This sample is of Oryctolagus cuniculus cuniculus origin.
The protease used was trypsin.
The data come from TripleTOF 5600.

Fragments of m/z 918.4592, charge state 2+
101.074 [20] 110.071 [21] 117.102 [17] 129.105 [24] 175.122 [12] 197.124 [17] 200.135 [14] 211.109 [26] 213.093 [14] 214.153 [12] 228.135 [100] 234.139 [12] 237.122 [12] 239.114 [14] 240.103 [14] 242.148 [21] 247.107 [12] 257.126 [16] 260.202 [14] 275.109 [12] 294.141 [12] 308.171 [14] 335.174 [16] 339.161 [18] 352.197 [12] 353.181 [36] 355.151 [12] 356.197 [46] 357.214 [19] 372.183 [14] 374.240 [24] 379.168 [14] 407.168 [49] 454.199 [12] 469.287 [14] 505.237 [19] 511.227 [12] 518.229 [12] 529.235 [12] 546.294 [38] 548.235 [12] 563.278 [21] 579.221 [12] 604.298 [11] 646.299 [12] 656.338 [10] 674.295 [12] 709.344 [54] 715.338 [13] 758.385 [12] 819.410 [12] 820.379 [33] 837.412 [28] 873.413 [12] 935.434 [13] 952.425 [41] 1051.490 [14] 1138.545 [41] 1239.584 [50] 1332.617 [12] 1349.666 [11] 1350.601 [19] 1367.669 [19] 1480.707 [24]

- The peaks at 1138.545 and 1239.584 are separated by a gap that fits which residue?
  Gap: 101.039 | Match: threonine (T) | Residue mass: 101.048

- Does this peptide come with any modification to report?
  No.

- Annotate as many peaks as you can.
  374.240 y(3)+
546.294 y(5)+
709.344 y(6)+
837.412 y(7)+
952.425 y(8)+
1051.490 y(9)+
1138.545 y(10)+
1239.584 y(11)+
1367.669 y(12)+
1480.707 y(13)+
228.135 b(2)+
356.197 b(3)+
357.214 y(3)-NH3+
819.410 y(7)-H2O+
820.379 y(7)-NH3+
1350.601 y(12)-NH3+
211.109 b(2)-NH3+
339.161 b(3)-NH3+
200.135 a(2)+
257.126 internal-QQ

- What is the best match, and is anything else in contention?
  VQQLQTSVDQYGDNLK
Confidence: 0.99